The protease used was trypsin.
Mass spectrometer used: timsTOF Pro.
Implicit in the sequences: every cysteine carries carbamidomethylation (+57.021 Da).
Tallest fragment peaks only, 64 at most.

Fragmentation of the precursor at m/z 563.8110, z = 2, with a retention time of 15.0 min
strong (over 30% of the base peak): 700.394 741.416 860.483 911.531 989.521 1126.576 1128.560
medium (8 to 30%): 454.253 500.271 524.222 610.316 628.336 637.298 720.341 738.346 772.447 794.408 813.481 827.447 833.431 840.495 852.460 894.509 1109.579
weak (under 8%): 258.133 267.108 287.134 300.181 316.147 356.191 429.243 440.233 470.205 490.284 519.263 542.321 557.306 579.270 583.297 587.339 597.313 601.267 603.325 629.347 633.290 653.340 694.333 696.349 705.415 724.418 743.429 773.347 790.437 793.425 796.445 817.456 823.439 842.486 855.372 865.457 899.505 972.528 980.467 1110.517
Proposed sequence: SQAVLELRPN
Certainty: long shot
Alternatives: -
Neutral mass: 1125.607 Da
Labelled peaks:
ion	m/z
y8	911.531
b7	741.416
y7	840.495
b6	628.336
b6-18	610.316
y8-17	894.509
b3	287.134